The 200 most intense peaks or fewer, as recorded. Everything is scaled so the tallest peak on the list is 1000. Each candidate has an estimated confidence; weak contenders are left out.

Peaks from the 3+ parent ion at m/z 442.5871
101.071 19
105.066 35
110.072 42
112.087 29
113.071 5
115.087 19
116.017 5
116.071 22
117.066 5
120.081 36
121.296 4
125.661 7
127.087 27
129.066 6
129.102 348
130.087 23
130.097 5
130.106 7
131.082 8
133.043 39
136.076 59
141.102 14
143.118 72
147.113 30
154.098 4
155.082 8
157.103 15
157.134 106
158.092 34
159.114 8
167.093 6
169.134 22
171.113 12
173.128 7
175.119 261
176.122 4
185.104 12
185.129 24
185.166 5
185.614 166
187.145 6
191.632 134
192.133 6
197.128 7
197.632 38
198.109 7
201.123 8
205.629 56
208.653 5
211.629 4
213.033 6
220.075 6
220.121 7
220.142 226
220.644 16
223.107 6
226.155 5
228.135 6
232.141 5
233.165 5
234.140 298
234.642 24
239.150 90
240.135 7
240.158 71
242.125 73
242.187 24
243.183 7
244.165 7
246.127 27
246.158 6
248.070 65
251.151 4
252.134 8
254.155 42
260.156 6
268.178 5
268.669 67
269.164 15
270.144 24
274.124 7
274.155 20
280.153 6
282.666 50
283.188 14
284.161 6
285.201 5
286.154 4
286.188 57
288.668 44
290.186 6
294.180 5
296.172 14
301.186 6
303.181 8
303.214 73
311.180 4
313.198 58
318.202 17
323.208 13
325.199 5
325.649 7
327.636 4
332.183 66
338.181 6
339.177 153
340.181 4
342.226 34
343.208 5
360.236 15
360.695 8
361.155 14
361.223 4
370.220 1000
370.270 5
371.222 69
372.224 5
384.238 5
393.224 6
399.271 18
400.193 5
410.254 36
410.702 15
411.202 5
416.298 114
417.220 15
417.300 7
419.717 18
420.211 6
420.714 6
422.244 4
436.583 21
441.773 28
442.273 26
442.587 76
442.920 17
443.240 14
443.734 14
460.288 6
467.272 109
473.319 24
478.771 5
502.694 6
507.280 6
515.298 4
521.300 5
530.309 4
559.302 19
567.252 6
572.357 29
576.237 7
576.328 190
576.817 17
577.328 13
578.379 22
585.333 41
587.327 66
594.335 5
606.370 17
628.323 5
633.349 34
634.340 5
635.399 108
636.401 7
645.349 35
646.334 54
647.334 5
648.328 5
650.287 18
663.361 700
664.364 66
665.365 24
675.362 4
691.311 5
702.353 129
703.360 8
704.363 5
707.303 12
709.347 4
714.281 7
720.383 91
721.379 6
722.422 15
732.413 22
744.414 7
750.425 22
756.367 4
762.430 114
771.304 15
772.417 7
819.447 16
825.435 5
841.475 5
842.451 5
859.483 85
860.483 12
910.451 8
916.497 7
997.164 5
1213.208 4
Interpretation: (+57.02)-VRGPPVSC(+57.02)IKR - highly likely
Mods: carbamidomethylation on the N-terminus and carbamidomethylation on C8
Elemental formula: C56H100N20O15S
Error: -0.2 ppm
Intensity explained: 63%
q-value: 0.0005
From protein: Lactotransferrin (LTF, P02788)
Residues: 48-58
Organism: Homo sapiens
Order not fixed by the main ion series: none
Peak labels: imm(R-NH3) = 112.09, int(GP-CO) = 127.09, a1 = 129.10, a1 13C = 130.11, imm(C(cam)) = 133.04, int(GP) = 155.08, b2²⁺ = 157.10, y1-NH3 = 158.09, int(PV-CO) = 169.13, y1 = 175.12, y1 13C = 176.12, b3²⁺ = 185.61, int(PV) = 197.13, y3²⁺ = 208.65, int(SC(+57.02)-CO) = 220.08, b4²⁺ = 234.14, b4²⁺ 13C = 234.64, int(IK) = 242.19, int(C(+57.02)I-CO) = 246.13, int(SC(+57.02)) = 248.07, int(GPP) = 252.13, int(C(+57.02)I) = 274.12, b5-NH3²⁺ = 274.16, y4-NH3²⁺ = 280.15, b5²⁺ = 282.67, int(PVS) = 284.16, a2 = 285.20, y2-NH3 = 286.19, y4²⁺ = 288.67, int(PPV) = 294.18, b2-NH3 = 296.17, y2 = 303.21, int(RGP) = 311.18, b2 = 313.20, y5²⁺ = 332.18, a3 = 342.23, int(SC(+57.02)I) = 361.16, b3 = 370.22, b3 13C = 371.22, b3 13C2 = 372.22, y3-NH3 = 399.27, y3 = 416.30, y3 13C = 417.30, p-H2O³⁺ = 436.58, p³⁺ = 442.59, p³⁺ 13C = 442.92, b4 = 467.27, y8²⁺ = 478.77, y9²⁺ = 507.28, y4-NH3 = 559.30, y4 = 576.33, y10-NH3²⁺ = 576.82, y4 13C = 577.33, y10²⁺ = 585.33, y5-H2O = 645.35, y5-NH3 = 646.33, y5-NH3 13C = 647.33, y5 = 663.36, y5 13C = 664.36, y5 13C2 = 665.37, b7-H2O = 732.41, y6-H2O = 744.41, b7 = 750.43, y6 = 762.43, y7-H2O = 841.48, y7-NH3 = 842.45, y7 = 859.48, y7 13C = 860.48, b8 = 910.45

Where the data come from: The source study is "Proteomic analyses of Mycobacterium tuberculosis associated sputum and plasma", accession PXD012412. Species in the dataset: Mycobacterium tuberculosis and Homo sapiens. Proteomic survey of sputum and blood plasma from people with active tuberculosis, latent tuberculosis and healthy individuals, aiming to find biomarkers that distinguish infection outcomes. Conditions of this sample: extract: FASP tryptic digest. Digested with trypsin. Fragmentation by HCD; spectra measured on Q Exactive.